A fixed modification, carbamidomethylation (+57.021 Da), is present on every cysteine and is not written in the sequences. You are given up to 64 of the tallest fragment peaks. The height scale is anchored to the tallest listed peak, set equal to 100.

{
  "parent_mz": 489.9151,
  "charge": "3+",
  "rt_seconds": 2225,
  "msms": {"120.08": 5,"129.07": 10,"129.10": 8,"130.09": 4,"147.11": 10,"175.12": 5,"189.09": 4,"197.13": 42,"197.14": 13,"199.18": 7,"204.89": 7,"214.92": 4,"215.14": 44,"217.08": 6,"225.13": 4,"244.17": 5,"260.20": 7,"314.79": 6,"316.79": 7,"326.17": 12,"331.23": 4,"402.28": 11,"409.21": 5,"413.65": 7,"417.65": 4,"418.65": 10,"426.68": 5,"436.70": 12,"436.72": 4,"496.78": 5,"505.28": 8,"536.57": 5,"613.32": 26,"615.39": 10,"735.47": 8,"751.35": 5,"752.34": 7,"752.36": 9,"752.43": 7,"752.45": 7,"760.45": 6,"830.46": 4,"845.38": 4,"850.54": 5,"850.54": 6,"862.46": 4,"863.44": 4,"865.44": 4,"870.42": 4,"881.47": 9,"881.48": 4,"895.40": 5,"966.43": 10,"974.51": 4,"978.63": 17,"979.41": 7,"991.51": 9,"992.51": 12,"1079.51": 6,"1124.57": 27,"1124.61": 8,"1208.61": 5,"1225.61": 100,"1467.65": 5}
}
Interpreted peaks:
ion	m/z
y1+	147.11
y2+	260.20
y3+	331.23
y4+	402.28
y6+	615.39
y7+	752.45
y8+	881.48
y9++	505.28
y10+	1124.57
y11+	1225.61
y11++	613.32
y11+++	409.21
y1-NH3+	130.09
y9-H2O+	991.51
y9-NH3+	992.51
y11-NH3+	1208.61
b2-H2O+	225.13
b3-H2O+	326.17
a2+	215.14
internal TD	217.08
Top candidate: EITDQEHNVAALK 0.99
Mods: none | Formula: C62H102N18O23 | Share of listed intensity explained: 49% | Bond coverage: 10 of 12 | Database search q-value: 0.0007 | Order taken from the database: E1-I2, N8-V9

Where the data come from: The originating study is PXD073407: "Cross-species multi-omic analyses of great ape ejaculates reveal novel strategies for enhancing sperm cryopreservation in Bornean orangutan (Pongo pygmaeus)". Species in the dataset: Pan troglodytes and Pongo pygmaeus. Experimental condition: material: sperm cells. Cleavage enzyme: trypsin. Acquired on Orbitrap Fusion.